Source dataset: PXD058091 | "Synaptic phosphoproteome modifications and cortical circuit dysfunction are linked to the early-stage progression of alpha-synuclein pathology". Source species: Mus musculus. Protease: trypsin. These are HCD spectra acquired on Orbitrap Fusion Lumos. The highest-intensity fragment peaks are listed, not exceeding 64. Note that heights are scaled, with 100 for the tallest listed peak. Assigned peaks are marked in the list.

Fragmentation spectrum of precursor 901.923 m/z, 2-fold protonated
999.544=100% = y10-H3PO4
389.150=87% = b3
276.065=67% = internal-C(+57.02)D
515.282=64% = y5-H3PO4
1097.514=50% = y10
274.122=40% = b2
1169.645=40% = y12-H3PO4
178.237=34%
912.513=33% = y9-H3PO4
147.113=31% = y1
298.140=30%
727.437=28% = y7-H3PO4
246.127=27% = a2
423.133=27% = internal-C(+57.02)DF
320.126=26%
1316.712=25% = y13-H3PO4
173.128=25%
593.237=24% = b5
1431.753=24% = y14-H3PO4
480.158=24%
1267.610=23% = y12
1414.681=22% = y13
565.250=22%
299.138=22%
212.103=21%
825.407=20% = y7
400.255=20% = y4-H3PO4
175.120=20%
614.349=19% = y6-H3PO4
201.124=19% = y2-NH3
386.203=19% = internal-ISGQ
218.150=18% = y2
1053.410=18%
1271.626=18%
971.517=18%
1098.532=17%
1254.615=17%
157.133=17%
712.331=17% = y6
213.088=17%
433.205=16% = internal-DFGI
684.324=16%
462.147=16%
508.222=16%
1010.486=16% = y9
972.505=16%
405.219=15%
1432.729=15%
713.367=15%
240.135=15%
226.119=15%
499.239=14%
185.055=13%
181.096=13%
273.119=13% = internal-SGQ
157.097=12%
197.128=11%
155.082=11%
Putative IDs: {"LC(+57.02)DFGISGQLVDS(+79.97)IAK": "99%"}
Molecular formula: C75H124N19O28PS | Cleavages seen: 10 of 15 | Protein match: Dual specificity mitogen-activated protein kinase kinase 4 (Map2k4, P47809) | Organism: Mus musculus | Measured neutral mass: 1801.831 Da | Stretches of unproven order: L1-C2, G8-Q9, V11-I14